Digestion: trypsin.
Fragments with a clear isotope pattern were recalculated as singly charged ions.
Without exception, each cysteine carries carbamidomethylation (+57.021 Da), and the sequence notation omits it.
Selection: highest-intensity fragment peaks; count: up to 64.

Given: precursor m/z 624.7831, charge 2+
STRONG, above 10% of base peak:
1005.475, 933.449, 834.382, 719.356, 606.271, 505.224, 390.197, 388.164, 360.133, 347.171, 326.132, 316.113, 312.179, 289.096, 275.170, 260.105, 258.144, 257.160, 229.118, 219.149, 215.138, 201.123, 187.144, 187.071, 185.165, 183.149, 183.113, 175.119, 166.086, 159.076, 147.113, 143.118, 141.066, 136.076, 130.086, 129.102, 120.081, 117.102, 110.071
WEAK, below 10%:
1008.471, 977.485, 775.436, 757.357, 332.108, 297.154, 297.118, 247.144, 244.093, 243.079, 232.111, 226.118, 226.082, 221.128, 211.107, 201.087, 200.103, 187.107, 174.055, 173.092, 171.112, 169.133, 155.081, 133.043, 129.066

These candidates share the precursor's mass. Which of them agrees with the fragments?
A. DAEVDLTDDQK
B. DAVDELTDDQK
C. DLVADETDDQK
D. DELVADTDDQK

A, namely DAEVDLTDDQK. Matched b and y ion counts: 10 for A, 7 for B, 6 for C and 5 for D.

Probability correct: 0.99
Identified fragments: 129.102 y1-18, 130.086 y1-17, 147.113 y1, 159.076 a2, 187.071 b2, 257.160 y2-18, 258.144 y2-17, 275.170 y2, 316.113 b3, 332.108 internal TDD, 390.197 y3, 505.224 y4, 606.271 y5, 719.356 y6, 834.382 y7, 933.449 y8